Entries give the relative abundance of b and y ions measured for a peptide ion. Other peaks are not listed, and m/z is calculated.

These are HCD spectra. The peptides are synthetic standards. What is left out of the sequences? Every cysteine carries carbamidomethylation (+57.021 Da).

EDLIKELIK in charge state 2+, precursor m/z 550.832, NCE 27
BEGIN PEAKS
m/z 971.614 | i 0.040 | assignment y8
m/z 954.551 | i 0.280 | assignment b8
m/z 856.587 | i 0.270 | assignment y7
m/z 841.467 | i 0.340 | assignment b7
m/z 743.503 | i 0.610 | assignment y6
m/z 728.383 | i 0.140 | assignment b6
m/z 630.419 | i 1.000 | assignment y5
m/z 599.340 | i 0.030 | assignment b5
m/z 502.324 | i 0.270 | assignment y4
m/z 486.310 | i 0.510 | assignment y8++
m/z 471.245 | i 0.120 | assignment b4
m/z 428.797 | i 0.830 | assignment y7++
m/z 421.237 | i 0.020 | assignment b7++
m/z 373.281 | i 0.160 | assignment y3
m/z 372.255 | i 0.070 | assignment y6++
m/z 358.161 | i 0.530 | assignment b3
m/z 260.197 | i 0.210 | assignment y2
m/z 245.077 | i 0.500 | assignment b2
m/z 147.113 | i 0.830 | assignment y1
END PEAKS

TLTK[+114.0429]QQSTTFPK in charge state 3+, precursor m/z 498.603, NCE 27
BEGIN PEAKS
m/z 936.479 | i 0.320 | assignment y8
m/z 808.420 | i 0.260 | assignment y7
m/z 696.878 | i 0.060 | assignment y11++
m/z 686.383 | i 0.050 | assignment b5
m/z 680.361 | i 0.490 | assignment y6
m/z 640.336 | i 1.000 | assignment y10++
m/z 593.329 | i 0.270 | assignment y5
m/z 589.812 | i 0.130 | assignment y9++
m/z 558.325 | i 0.030 | assignment b4
m/z 492.282 | i 0.120 | assignment y4
m/z 407.725 | i 0.040 | assignment b6++
m/z 391.234 | i 0.090 | assignment y3
m/z 343.695 | i 0.030 | assignment b5++
m/z 316.187 | i 0.040 | assignment b3
m/z 279.666 | i 0.030 | assignment b4++
m/z 244.166 | i 0.480 | assignment y2
m/z 215.139 | i 0.440 | assignment b2
m/z 147.113 | i 0.090 | assignment y1
END PEAKS

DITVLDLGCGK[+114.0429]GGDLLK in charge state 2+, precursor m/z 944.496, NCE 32
BEGIN PEAKS
m/z 1659.873 | i 0.050 | assignment y15
m/z 1558.826 | i 0.080 | assignment y14
m/z 1459.757 | i 0.560 | assignment y13
m/z 1346.673 | i 0.710 | assignment y12
m/z 1286.641 | i 0.020 | assignment b11
m/z 1231.646 | i 0.510 | assignment y11
m/z 1118.562 | i 1.000 | assignment y10
m/z 1061.541 | i 0.250 | assignment y9
m/z 1044.503 | i 0.040 | assignment b10
m/z 901.510 | i 0.300 | assignment y8
m/z 844.489 | i 0.090 | assignment y7
m/z 830.440 | i 0.060 | assignment y15++
m/z 779.917 | i 0.040 | assignment y14++
m/z 730.382 | i 0.100 | assignment y13++
m/z 673.840 | i 0.050 | assignment y12++
m/z 657.345 | i 0.100 | assignment b6
m/z 616.327 | i 0.080 | assignment y11++
m/z 602.351 | i 0.370 | assignment y6
m/z 559.785 | i 0.050 | assignment y10++
m/z 545.329 | i 0.080 | assignment y5
m/z 542.318 | i 0.120 | assignment b5
m/z 531.274 | i 0.030 | assignment y9++
m/z 488.308 | i 0.050 | assignment y4
m/z 429.234 | i 0.460 | assignment b4
m/z 373.281 | i 0.060 | assignment y3
m/z 330.166 | i 0.700 | assignment b3
m/z 260.197 | i 0.100 | assignment y2
m/z 229.118 | i 0.430 | assignment b2
m/z 147.113 | i 0.120 | assignment y1
END PEAKS

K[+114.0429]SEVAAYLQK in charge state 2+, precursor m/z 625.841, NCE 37
BEGIN PEAKS
m/z 1008.536 | i 0.950 | assignment y9
m/z 976.510 | i 0.100 | assignment b8
m/z 921.504 | i 0.630 | assignment y8
m/z 863.426 | i 0.440 | assignment b7
m/z 792.461 | i 0.480 | assignment y7
m/z 700.362 | i 0.590 | assignment b6
m/z 693.393 | i 0.880 | assignment y6
m/z 629.325 | i 0.200 | assignment b5
m/z 622.356 | i 0.520 | assignment y5
m/z 558.288 | i 0.160 | assignment b4
m/z 551.319 | i 0.690 | assignment y4
m/z 459.220 | i 0.380 | assignment b3
m/z 388.255 | i 1.000 | assignment y3
m/z 330.177 | i 0.250 | assignment b2
m/z 315.166 | i 0.040 | assignment b5++
m/z 275.171 | i 0.900 | assignment y2
m/z 147.113 | i 0.590 | assignment y1
END PEAKS